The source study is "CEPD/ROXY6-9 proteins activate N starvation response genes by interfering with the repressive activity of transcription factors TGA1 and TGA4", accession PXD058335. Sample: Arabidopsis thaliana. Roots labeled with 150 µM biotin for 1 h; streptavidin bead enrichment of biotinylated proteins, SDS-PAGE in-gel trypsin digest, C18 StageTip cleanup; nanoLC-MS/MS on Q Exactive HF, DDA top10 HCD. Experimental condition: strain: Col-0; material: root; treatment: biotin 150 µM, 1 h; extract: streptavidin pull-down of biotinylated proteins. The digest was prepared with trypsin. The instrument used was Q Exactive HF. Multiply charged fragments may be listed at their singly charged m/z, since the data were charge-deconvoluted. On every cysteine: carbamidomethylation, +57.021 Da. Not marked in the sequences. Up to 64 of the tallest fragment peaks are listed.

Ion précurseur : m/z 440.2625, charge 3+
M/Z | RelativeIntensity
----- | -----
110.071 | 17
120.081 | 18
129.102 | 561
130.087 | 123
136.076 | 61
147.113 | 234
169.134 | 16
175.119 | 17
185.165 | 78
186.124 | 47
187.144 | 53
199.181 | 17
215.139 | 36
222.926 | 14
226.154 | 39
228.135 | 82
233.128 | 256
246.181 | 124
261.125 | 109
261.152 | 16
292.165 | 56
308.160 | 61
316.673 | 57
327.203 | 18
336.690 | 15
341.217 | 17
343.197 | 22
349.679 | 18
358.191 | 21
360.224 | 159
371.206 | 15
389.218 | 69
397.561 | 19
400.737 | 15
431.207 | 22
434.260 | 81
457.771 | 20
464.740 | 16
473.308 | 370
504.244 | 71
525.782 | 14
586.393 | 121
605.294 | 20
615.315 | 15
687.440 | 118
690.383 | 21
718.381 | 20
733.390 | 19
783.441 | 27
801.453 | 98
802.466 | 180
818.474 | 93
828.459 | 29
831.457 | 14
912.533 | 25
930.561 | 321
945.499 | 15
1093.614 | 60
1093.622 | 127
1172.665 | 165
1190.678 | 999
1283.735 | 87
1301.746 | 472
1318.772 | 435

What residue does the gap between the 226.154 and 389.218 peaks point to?
The gap comes to 163.064. The residue that fits is tyrosine (Y), residue mass 163.063.

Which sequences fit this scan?
KPYKDTLINVK - secure

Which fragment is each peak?
129.102 [y1-H2O]; 130.087 [y1-NH3]; 136.076 [Y immonium]; 147.113 [y1]; 187.144 [internal TL-CO]; 215.139 [internal TL]; 226.154 [b2]; 228.135 [internal IN]; 233.128 [internal PY-CO]; 246.181 [y2]; 261.125 [internal PY]; 292.165 [internal YK]; 308.160 [b5-NH3 2+]; 316.673 [b5 2+]; 327.203 [internal INV]; 341.217 [internal LIN]; 343.197 [y3-NH3]; 358.191 [b6-H2O 2+]; 360.224 [y3]; 371.206 [b3-H2O]; 389.218 [b3]; 397.561 [y10 3+]; 434.260 [parent-H2O 3+]; 473.308 [y4]; 504.244 [internal PYKD]; 586.393 [y5]; 605.294 [internal PYKDT]; 615.315 [b5-NH3]; 687.440 [y6]; 718.381 [internal PYKDTL]; 733.390 [b6]; 802.466 [y7]; 828.459 [b7-H2O]; 930.561 [y8]; 1093.622 [y9]; 1172.665 [b10]; 1190.678 [y10]; 1318.772 [parent]